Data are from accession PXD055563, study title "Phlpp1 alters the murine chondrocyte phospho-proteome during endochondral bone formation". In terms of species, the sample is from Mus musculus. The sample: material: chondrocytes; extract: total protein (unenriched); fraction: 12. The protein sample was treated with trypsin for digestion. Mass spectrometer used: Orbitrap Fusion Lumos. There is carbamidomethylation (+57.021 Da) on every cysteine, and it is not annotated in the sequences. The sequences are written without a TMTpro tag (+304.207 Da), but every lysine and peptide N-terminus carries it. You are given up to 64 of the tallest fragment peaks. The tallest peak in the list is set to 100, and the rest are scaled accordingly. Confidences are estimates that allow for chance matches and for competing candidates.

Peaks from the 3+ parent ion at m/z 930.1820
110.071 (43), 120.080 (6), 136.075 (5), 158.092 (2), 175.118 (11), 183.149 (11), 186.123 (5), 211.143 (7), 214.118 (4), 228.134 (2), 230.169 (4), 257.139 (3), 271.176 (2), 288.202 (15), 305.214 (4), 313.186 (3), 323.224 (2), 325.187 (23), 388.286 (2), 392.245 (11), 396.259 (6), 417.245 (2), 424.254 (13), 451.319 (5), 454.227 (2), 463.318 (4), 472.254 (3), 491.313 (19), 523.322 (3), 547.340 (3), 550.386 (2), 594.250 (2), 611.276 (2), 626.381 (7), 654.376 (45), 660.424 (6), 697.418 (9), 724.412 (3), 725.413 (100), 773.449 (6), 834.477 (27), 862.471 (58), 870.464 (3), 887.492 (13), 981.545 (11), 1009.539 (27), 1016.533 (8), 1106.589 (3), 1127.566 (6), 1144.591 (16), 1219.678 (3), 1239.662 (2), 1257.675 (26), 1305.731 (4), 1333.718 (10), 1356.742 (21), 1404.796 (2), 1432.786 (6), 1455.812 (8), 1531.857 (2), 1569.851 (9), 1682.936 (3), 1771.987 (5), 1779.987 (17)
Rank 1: SVYAHFPINVVIQENGSLVEIR 0.99
Modifications: only the fixed ones
Calculated monoisotopic mass: 2787.5244 Da
Bond coverage: 18 of 21
Order not fixed by the main ion series: G16-V19
Labelled peaks:
- imm(H), 110.071
- imm(F), 120.080
- imm(Y), 136.075
- y_1-17, 158.092
- y_1, 175.118
- int(PI-28), 183.149
- int(NV-28), 186.123
- int(PI), 211.143
- int(NV), 214.118
- int(IN), 228.134
- y_2-17, 271.176
- y_2, 288.202
- whole tag, 305.214
- int(NVV), 313.186
- int(PIN), 325.187
- b_1, 392.245
- y_3, 417.245
- int(PINV), 424.254
- a_2, 463.318
- int(FPIN), 472.254
- b_2, 491.313
- int(PINVV), 523.322
- a_3, 626.381
- b_3, 654.376
- a_4, 697.418
- b_4, 725.413
- y_7, 773.449
- a_5, 834.477
- b_5, 862.471
- y_8-17, 870.464
- y_8, 887.492
- a_6, 981.545
- b_6, 1009.539
- y_9, 1016.533
- b_7, 1106.589
- y_10-17, 1127.566
- y_10, 1144.591
- b_8, 1219.678
- y_11-18, 1239.662
- y_11, 1257.675
- a_9, 1305.731
- b_9, 1333.718
- y_12, 1356.742
- a_10, 1404.796
- b_10, 1432.786
- y_13, 1455.812
- b_11, 1531.857
- y_14, 1569.851
- y_15, 1682.936
- y_16, 1779.987